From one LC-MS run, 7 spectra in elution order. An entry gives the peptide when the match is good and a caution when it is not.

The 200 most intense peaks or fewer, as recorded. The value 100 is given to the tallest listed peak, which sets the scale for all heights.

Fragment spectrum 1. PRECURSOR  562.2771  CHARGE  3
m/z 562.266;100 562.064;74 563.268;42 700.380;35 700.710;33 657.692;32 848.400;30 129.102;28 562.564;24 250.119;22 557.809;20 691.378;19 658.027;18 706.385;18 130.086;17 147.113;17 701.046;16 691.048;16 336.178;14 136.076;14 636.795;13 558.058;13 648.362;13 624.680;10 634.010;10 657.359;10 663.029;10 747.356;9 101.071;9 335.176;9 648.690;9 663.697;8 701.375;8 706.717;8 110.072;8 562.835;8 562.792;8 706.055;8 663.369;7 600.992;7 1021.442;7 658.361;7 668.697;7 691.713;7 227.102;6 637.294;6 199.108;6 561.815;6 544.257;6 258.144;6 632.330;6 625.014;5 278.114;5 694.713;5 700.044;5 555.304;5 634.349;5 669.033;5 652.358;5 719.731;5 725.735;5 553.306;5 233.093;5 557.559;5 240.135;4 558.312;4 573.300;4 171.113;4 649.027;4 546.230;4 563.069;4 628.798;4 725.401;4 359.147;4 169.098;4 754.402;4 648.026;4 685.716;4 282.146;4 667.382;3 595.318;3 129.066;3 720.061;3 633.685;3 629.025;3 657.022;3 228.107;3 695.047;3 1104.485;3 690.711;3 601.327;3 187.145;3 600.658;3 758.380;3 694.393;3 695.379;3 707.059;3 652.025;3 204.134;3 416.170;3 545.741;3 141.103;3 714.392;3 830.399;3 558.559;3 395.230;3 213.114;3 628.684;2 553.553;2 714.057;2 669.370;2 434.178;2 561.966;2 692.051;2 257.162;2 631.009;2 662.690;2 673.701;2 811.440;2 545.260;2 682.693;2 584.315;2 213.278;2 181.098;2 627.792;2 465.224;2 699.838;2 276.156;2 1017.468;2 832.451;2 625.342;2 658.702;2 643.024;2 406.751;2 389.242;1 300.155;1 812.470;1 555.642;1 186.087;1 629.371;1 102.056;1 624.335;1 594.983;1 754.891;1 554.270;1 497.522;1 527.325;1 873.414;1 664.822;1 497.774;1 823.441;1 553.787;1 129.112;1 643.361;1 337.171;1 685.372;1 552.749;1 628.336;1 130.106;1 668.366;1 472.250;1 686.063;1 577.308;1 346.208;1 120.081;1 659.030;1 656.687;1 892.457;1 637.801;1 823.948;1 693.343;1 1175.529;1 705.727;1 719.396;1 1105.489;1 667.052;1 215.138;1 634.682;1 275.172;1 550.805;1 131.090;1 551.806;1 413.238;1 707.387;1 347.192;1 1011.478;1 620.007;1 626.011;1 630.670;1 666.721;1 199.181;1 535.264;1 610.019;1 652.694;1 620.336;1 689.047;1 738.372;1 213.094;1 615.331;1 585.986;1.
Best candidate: TPTLPASGSN(+0.98)GQTSTHK (medium, 80%); else other (very low, 20%)
Assignments: 101.07 (immonium Q), 110.07 (immonium H), 129.10 (y1-H2O), 130.09 (y1-NH3), 130.11 (y1-H2O iso1), 131.09 (y1-NH3 iso1), 147.11 (y1), 171.11 (a2), 181.10 (b2-H2O), 199.11 (b2), 282.15 (b3-H2O), 300.16 (b3), 395.23 (b4-H2O), 413.24 (b4), 472.25 (y4), 552.75 (y11 2+), 573.30 (y5), 627.79 (y13-H2O 2+), 636.80 (y13 2+), 637.29 (y13 2+ iso1), 637.80 (y13 2+ iso2), 668.37 (b7), 693.34 (y14 2+), 758.38 (y7), 873.41 (y8), 1017.47 (y10), 1104.49 (y11), 1105.49 (y11 iso1), 1175.53 (y12)

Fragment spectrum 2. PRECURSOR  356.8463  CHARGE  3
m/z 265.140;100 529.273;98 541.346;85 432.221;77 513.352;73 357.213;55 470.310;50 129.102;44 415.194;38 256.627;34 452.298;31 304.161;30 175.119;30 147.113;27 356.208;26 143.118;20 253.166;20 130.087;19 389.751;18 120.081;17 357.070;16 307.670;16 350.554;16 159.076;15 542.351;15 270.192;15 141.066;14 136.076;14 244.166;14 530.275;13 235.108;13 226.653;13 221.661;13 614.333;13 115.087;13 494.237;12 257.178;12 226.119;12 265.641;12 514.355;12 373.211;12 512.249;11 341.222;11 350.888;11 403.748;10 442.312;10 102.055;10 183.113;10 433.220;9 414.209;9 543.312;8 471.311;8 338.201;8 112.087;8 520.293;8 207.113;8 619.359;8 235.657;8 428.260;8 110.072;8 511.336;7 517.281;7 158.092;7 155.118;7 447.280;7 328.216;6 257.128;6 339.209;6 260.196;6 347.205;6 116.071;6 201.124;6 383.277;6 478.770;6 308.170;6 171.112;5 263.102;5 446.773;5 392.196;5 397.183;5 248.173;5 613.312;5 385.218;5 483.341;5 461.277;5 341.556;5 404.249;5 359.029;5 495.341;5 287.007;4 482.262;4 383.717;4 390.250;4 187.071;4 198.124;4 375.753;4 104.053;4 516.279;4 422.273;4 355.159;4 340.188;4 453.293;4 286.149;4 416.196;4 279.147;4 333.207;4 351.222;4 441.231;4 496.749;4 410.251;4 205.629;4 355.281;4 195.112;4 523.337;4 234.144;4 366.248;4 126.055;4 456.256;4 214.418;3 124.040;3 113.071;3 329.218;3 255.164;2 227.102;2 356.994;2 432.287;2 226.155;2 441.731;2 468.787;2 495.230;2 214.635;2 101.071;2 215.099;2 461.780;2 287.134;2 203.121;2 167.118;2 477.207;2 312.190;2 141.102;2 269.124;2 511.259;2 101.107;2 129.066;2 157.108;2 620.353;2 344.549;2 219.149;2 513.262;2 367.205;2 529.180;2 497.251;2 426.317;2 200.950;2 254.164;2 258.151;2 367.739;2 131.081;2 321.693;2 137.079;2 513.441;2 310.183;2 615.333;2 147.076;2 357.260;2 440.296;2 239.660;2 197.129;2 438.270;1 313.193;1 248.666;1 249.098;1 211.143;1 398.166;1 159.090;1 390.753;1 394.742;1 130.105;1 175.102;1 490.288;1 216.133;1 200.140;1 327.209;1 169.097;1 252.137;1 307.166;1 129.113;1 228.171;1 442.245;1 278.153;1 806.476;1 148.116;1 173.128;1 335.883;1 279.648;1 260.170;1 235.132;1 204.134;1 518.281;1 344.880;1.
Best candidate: GEDFVKNMK picked at isotope +1 (fairly high, 85%); else other (very low, 15%)
Mods: none | Elemental formula: C46H74N12O15S | Theoretical neutral mass: 1066.5117 Da | Protein match: Malate dehydrogenase, mitochondrial (Mdh2, P08249) | Location: 330-338 | Organism: Mus musculus | Order taken from the database: G1-E2
Assignments: 101.11 (immonium K), 102.06 (immonium E), 104.05 (immonium M), 120.08 (immonium F), 129.10 (y1-H2O), 130.09 (y1-NH3), 130.11 (y1-H2O iso1), 147.11 (y1), 148.12 (y1 iso1), 159.08 (a2), 187.07 (b2), 252.14 (y4-NH3 2+), 278.15 (y2), 310.18 (y5 2+), 383.72 (y6 2+), 392.20 (y3), 432.22 (y7-H2O 2+), 441.23 (y7 2+), 441.73 (y7 2+ iso1), 496.75 (y8-H2O 2+), 497.25 (y8-H2O 2+ iso1), 520.29 (y4), 619.36 (y5)

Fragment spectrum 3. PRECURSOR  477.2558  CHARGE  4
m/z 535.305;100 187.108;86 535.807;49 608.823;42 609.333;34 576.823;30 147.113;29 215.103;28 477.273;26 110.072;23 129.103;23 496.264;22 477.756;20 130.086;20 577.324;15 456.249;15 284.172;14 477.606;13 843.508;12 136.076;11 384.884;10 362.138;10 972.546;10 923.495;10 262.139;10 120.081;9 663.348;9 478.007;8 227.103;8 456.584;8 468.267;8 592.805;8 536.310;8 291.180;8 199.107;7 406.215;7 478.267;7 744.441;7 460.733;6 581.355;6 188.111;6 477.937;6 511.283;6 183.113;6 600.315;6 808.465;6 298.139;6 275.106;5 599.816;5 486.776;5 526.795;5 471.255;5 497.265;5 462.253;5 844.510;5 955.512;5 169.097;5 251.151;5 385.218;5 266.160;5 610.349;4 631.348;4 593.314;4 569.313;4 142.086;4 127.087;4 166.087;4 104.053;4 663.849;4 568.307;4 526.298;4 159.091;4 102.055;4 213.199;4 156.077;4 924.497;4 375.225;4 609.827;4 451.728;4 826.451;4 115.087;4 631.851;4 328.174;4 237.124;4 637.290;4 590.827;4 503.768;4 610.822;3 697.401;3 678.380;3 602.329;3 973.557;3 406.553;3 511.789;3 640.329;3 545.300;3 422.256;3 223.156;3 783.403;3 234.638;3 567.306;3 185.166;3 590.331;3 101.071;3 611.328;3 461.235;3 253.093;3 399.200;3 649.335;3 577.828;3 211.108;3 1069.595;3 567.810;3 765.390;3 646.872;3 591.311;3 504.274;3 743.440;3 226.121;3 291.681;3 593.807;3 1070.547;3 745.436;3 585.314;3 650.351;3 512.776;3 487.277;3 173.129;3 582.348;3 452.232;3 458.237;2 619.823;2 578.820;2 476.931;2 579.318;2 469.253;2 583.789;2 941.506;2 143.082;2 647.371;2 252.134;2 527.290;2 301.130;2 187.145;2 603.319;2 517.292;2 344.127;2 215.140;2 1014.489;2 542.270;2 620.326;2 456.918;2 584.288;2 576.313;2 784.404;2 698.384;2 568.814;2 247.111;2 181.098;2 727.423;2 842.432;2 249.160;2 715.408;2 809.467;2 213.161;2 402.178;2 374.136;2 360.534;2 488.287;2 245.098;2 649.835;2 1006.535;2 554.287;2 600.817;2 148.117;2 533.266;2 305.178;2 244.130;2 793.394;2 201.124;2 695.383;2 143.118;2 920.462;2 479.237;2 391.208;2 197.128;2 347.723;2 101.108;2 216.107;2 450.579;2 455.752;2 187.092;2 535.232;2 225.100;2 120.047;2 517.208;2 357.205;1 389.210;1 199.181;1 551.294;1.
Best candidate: GNRPAILTYHDVGLN(+0.98)HK (high, 99%)
Mods: deamidation on N15 | Elemental formula: C84H132N26O25 | Theoretical neutral mass: 1904.9857 Da | Precursor mass error: +4.4 ppm | Protein match: Protein NDRG4 (Ndrg4, Q8BTG7) | Location: 28-44 | Organism: Mus musculus | Order taken from the database: G1-R3, P4-A5, L7-T8, G13-L14
Assignments: 101.11 (immonium K), 110.07 (immonium H), 129.10 (y1-H2O), 130.09 (y1-NH3), 136.08 (immonium Y), 147.11 (y1), 148.12 (y1 iso1), 156.08 (b3-NH3 2+), 266.16 (y2-H2O), 284.17 (y2), 305.18 (b6 2+), 328.17 (b3), 399.20 (y3), 451.73 (y8-H2O 2+), 452.23 (y8-H2O 2+ iso1), 460.73 (y8 2+), 461.24 (y8 2+ iso1), 468.27 (a5), 479.24 (b5-NH3), 496.26 (b5), 497.27 (b5 iso1), 533.27 (y9-H2O 2+), 542.27 (y9 2+), 569.31 (y5), 583.79 (y10-H2O 2+), 584.29 (y10-H2O 2+ iso1), 610.82 (b11-H2O 2+), 611.33 (b11-H2O 2+ iso1), 619.82 (b11 2+), 620.33 (b11 2+ iso1), 640.33 (y11-H2O 2+), 649.34 (y11 2+), 649.84 (y11 2+ iso1), 765.39 (y7-H2O), 783.40 (y7), 784.40 (y7 iso1), 920.46 (y8)

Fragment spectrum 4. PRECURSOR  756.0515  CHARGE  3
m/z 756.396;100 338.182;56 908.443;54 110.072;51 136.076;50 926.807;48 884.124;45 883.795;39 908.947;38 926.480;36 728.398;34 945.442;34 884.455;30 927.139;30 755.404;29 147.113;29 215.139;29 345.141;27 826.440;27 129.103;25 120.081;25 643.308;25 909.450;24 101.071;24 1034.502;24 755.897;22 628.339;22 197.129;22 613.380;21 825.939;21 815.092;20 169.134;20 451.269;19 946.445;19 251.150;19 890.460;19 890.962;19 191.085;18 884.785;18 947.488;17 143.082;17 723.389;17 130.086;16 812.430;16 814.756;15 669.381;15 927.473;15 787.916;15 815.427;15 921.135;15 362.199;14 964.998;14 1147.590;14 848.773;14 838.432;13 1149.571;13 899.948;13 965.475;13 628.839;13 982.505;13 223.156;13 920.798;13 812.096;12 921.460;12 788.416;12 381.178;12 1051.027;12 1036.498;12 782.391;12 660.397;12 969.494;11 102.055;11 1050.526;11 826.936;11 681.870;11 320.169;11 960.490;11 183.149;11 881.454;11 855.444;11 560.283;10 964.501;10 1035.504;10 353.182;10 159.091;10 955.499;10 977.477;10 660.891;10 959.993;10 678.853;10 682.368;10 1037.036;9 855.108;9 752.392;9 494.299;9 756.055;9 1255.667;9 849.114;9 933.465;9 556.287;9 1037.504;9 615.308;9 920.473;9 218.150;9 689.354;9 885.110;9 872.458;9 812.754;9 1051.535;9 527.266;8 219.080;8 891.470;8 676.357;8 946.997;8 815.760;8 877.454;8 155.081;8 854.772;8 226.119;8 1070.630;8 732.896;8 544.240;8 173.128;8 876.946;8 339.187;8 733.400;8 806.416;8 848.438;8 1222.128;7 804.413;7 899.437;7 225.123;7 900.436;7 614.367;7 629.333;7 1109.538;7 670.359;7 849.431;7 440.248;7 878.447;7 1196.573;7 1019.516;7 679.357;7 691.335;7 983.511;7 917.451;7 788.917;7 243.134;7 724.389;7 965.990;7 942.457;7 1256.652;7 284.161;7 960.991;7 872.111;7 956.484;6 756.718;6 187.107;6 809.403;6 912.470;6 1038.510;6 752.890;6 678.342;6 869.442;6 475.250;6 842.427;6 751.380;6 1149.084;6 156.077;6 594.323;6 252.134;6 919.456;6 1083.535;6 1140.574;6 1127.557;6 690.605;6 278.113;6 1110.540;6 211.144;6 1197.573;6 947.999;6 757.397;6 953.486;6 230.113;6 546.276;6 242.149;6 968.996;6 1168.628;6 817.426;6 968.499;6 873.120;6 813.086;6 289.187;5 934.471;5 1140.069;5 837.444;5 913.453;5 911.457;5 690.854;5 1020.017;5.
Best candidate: SLHLPTFDAHLTELTDEQAK (fairly high, 90%)
Mods: none | Elemental formula: C100H156N26O34 | Theoretical neutral mass: 2265.1277 Da | Precursor mass error: +2.2 ppm | Protein match: Putative adenosylhomocysteinase 3 (Ahcyl2, Q68FL4) | Location: 577-596 | Organism: Mus musculus | Order taken from the database: S1-H3, P5-T6, F7-D8, T15-D16, E17-Q18
Assignments: 101.07 (immonium Q), 102.06 (immonium E), 110.07 (immonium H), 120.08 (immonium F), 129.10 (y1-H2O), 130.09 (y1-NH3), 147.11 (y1), 173.13 (a2), 218.15 (y2), 320.17 (b3-H2O), 338.18 (b3), 339.19 (b3 iso1), 451.27 (b4), 475.25 (y4), 560.28 (b10 2+), 678.34 (y12 2+), 691.34 (y6), 756.06 (p 3+), 804.41 (y7), 809.40 (y14 2+), 899.44 (y16-H2O 2+), 908.44 (y16 2+), 908.95 (y16 2+ iso1), 909.45 (y16 2+ iso2), 911.46 (b8), 933.47 (y8), 934.47 (y8 iso1), 956.48 (y17-NH3 2+), 964.50 (b9-H2O), 965.00 (y17 2+), 982.51 (b9), 983.51 (b9 iso1), 1034.50 (y9), 1035.50 (y9 iso1), 1147.59 (y10)

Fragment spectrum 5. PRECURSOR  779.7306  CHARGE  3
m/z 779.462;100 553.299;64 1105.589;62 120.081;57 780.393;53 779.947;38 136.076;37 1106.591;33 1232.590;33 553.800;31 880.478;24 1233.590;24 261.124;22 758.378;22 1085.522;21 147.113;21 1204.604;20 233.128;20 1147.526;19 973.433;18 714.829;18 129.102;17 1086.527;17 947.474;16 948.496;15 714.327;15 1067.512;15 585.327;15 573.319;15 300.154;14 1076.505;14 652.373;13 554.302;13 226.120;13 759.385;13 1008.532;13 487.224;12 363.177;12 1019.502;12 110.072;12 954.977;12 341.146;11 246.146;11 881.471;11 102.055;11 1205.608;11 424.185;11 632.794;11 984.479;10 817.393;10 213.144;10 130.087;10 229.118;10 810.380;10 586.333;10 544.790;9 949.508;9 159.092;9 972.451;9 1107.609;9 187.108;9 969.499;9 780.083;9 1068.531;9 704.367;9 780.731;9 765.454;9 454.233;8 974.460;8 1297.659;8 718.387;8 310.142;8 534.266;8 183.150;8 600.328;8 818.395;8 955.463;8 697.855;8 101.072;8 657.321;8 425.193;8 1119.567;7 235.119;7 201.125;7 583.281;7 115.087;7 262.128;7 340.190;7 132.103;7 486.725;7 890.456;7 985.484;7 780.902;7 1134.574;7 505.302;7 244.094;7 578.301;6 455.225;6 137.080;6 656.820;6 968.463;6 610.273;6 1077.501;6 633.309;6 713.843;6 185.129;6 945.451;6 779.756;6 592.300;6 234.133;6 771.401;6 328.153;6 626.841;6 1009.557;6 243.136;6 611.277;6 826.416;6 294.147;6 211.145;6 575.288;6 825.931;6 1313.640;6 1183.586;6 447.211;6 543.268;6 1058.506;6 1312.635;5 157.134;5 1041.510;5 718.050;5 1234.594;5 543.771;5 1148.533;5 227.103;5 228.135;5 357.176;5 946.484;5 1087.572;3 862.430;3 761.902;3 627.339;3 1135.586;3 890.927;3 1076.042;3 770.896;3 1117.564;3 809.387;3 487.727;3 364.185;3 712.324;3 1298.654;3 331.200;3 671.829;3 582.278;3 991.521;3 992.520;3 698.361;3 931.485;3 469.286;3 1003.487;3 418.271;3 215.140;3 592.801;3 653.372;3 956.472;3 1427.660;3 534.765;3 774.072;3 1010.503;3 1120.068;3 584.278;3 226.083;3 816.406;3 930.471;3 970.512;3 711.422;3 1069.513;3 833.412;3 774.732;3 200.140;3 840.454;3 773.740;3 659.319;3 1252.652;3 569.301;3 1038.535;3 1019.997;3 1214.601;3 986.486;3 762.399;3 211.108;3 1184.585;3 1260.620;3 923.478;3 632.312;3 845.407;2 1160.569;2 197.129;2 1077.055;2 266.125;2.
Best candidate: VSGSERAAPETFPQDIFSTGLK (high, 99%)
Mods: none | Elemental formula: C103H161N27O35 | Theoretical neutral mass: 2336.1648 Da | Precursor mass error: +2.2 ppm | Protein match: MAP7 domain-containing protein 2 (Map7d2, A2AG50) | Location: 647-668 | Organism: Mus musculus | Order taken from the database: G3-A7, P9-E10, T19-L21
Assignments: 101.07 (immonium Q), 102.06 (immonium E), 120.08 (immonium F), 129.10 (y1-H2O), 130.09 (y1-NH3), 147.11 (y1), 187.11 (b2), 201.13 (y4-NH3 2+), 226.12 (b3-H2O), 310.14 (int. PET-H2O), 328.15 (int. PET), 341.15 (int. PQD), 357.18 (int. QDI), 418.27 (y4), 454.23 (int. PQDI), 505.30 (y5), 534.27 (b11-H2O 2+), 534.77 (b11-H2O 2+ iso1), 543.27 (b11 2+), 543.77 (b11 2+ iso1), 544.79 (y10-NH3 2+), 553.30 (y10 2+), 553.80 (y10 2+ iso1), 554.30 (y10 2+ iso2), 626.84 (y11 2+), 627.34 (y11 2+ iso1), 652.37 (y6), 653.37 (y6 iso1), 656.82 (b13-NH3 2+), 657.32 (b13-NH3 2+ iso1), 758.38 (b8), 759.39 (b8 iso1), 765.45 (y7), 773.74 (p-H2O 3+), 774.07 (p-H2O 3+ iso1), 825.93 (y15 2+), 880.48 (y8), 930.47 (y17-H2O 2+), 984.48 (b10), 985.48 (b10 iso1), 986.49 (b10 iso2), 991.52 (y9-NH3), 992.52 (y9-NH3 iso1), 1008.53 (y9), 1038.54 (y19-H2O 2+), 1067.51 (b11-H2O), 1076.04 (y20 2+), 1085.52 (b11), 1086.53 (b11 iso1), 1087.57 (y10-H2O), 1105.59 (y10), 1106.59 (y10 iso1), 1119.57 (y21 2+), 1120.07 (y21 2+ iso1), 1204.60 (a12), 1205.61 (a12 iso1), 1214.60 (b12-H2O), 1232.59 (b12), 1233.59 (b12 iso1), 1234.59 (b12 iso2), 1252.65 (y11), 1312.64 (b13-NH3), 1313.64 (b13-NH3 iso1)

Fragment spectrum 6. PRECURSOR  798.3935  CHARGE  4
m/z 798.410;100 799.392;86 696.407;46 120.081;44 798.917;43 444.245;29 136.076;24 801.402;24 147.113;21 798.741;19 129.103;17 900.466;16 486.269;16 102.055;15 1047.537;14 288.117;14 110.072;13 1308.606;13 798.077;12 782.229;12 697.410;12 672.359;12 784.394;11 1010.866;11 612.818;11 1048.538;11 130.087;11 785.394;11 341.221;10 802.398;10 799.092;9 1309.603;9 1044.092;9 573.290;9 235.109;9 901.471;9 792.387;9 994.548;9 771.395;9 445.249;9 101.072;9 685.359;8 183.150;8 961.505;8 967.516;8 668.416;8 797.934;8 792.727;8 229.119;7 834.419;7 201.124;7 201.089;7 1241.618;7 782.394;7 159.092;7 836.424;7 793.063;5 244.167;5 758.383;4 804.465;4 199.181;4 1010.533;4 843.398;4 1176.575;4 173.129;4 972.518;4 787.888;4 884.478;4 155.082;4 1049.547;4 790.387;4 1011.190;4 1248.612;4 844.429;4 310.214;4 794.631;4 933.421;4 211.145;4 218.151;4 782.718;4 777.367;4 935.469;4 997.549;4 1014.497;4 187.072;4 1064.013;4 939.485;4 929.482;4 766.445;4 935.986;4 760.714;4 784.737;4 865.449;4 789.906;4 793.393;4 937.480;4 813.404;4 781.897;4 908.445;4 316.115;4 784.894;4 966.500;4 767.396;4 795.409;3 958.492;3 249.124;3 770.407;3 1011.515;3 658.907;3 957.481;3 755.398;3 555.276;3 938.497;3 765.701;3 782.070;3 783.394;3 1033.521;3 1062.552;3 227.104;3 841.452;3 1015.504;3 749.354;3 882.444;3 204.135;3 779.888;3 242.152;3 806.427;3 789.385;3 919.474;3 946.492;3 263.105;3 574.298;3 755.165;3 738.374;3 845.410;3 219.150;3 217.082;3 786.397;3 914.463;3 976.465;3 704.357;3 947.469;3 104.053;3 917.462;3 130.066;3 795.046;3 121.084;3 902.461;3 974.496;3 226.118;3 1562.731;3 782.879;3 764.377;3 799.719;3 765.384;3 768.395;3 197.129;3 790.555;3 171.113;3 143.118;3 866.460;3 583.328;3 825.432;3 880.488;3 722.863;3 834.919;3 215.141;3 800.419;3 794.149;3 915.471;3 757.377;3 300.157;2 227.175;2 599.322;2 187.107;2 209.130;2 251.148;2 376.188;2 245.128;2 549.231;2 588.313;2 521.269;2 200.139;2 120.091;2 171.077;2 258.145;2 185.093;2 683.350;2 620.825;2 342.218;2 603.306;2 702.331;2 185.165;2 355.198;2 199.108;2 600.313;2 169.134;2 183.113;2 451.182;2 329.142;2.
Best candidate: RSLEPLPSSGTDFGALGEEAEFVEVEPEAK (fairly high, 90%)
Mods: none | Elemental formula: C140H216N34O51 | Theoretical neutral mass: 3189.5354 Da | Precursor mass error: +3.0 ppm | Protein match: Sorting and assembly machinery component 50 homolog (Samm50, Q8BGH2) | Location: 7-36 | Organism: Mus musculus | Order taken from the database: R1-E4, P7-S8, G10-G14, G17-A20, P27-E28
Assignments: 102.06 (immonium E), 120.08 (immonium F), 121.08 (immonium F iso1), 129.10 (y1-H2O), 130.09 (y1-NH3), 147.11 (y1), 200.14 (y2-H2O), 201.12 (y2-NH3), 218.15 (y2), 242.15 (int. GAL), 300.16 (int. LGE), 316.12 (int. GEE), 376.19 (int. EFV), 444.25 (y4), 445.25 (y4 iso1), 486.27 (b4), 555.28 (y5-H2O), 573.29 (y5), 574.30 (y5 iso1), 583.33 (b5), 668.42 (a6), 672.36 (y6), 696.41 (b6), 697.41 (b6 iso1), 722.86 (b14 2+), 758.38 (b15 2+), 801.40 (y7), 802.40 (y7 iso1), 834.42 (b17-H2O 2+), 834.92 (b17-H2O 2+ iso1), 880.49 (b8), 900.47 (y8), 901.47 (y8 iso1), 967.52 (b9), 1047.54 (y9), 1048.54 (y9 iso1), 1049.55 (y9 iso2), 1064.01 (b21-NH3 2+), 1176.58 (y10), 1562.73 (y14)

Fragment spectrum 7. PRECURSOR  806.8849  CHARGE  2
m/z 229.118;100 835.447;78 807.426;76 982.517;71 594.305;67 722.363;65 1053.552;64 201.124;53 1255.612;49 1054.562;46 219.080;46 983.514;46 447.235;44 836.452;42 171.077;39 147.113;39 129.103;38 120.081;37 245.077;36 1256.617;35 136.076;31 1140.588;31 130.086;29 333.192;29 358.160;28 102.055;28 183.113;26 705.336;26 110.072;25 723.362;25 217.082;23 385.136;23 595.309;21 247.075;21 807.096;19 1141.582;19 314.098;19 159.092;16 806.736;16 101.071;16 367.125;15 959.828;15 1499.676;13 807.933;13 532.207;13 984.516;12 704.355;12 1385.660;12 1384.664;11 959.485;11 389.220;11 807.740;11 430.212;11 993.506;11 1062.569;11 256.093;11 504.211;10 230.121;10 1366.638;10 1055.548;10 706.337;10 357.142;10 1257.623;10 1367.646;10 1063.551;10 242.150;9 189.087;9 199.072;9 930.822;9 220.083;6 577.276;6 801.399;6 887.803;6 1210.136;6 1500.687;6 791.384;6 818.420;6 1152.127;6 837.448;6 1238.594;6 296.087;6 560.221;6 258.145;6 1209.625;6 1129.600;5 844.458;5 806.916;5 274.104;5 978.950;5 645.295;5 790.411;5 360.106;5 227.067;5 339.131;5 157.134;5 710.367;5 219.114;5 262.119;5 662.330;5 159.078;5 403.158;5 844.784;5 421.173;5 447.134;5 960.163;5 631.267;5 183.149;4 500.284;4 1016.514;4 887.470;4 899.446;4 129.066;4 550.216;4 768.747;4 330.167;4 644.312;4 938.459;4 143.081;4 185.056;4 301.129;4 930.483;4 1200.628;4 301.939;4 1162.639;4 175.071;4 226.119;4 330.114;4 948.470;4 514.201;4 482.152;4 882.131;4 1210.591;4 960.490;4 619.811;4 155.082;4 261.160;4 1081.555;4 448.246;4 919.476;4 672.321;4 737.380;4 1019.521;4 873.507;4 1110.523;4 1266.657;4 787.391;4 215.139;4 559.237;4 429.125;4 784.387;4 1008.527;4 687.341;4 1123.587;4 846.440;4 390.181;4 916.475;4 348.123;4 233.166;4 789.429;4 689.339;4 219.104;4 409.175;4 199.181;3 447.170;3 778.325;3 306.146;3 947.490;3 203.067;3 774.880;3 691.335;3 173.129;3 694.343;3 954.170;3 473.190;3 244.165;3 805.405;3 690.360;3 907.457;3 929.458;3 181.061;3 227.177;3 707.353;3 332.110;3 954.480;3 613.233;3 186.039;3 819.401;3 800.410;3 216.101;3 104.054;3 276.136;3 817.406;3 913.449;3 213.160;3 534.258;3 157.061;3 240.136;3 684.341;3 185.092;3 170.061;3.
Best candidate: LDEN(+0.98)SAFLQFNWK (high, 99%)
Mods: deamidation on N4 | Elemental formula: C75H105N17O23 | Theoretical neutral mass: 1611.7569 Da | Precursor mass error: -1.0 ppm | Protein match: Spectrin alpha chain, non-erythrocytic 1 (Sptan1, P16546) | Location: 1972-1984 | Organism: Mus musculus | Order taken from the database: none
Assignments: 101.07 (immonium Q), 102.06 (immonium E), 120.08 (immonium F), 129.10 (y1-H2O), 130.09 (y1-NH3), 147.11 (y1), 159.08 (int. SA), 159.09 (immonium W), 175.07 (int. N(+0.98)S-CO), 185.06 (int. N(+0.98)S-H2O), 201.12 (a2), 203.07 (int. N(+0.98)S), 217.08 (int. DE-CO), 219.11 (int. AF), 227.07 (int. DE-H2O), 229.12 (b2), 230.12 (b2 iso1), 233.17 (int. FL-CO), 242.15 (int. LQ), 245.08 (int. DE), 256.09 (int. N(+0.98)SA-H2O), 261.16 (int. FL), 262.12 (int. FN), 274.10 (int. N(+0.98)SA), 276.14 (int. QF), 301.13 (int. NW), 306.15 (int. SAF), 314.10 (int. EN(+0.98)S-H2O), 330.17 (a3), 332.11 (int. EN(+0.98)S), 333.19 (y2), 358.16 (b3), 360.11 (int. DEN(+0.98)), 389.22 (int. FLQ), 390.18 (int. QFN), 421.17 (int. N(+0.98)SAF), 430.21 (y3-NH3), 447.13 (int. DEN(+0.98)S), 447.24 (y3), 473.19 (b4), 560.22 (b5), 577.28 (y4-NH3), 594.31 (y4), 595.31 (y4 iso1), 705.34 (y5-NH3), 706.34 (y5-NH3 iso1), 722.36 (y5), 723.36 (y5 iso1), 778.33 (b7), 818.42 (y6-NH3), 835.45 (y6), 836.45 (y6 iso1), 837.45 (y6 iso2), 982.52 (y7), 983.51 (y7 iso1), 984.52 (y7 iso2), 1053.55 (y8), 1054.56 (y8 iso1), 1140.59 (y9), 1141.58 (y9 iso1), 1238.59 (y10-NH3), 1255.61 (y10), 1256.62 (y10 iso1), 1257.62 (y10 iso2), 1366.64 (y11-H2O), 1367.65 (y11-H2O iso1), 1384.66 (y11), 1385.66 (y11 iso1), 1499.68 (y12), 1500.69 (y12 iso1)

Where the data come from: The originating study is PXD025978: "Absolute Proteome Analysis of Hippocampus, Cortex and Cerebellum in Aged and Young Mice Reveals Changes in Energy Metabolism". Taxon: Mus musculus. Label-free total protein approach proteomics comparing young (1 month) and aged (22 month) mouse brains. Hippocampus, frontal cortex and cerebellum from five animals per age group were analysed to assess age-related changes in energy metabolism and neurotransmission proteins. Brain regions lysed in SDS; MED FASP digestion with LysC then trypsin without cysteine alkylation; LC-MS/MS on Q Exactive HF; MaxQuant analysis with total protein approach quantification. Sample conditions: strain: C57BL/10J; extract: SDS lysate, MED FASP LysC and trypsin digest. Protein cleavage by trypsin. Instrument = Q Exactive HF; fragmentation = HCD.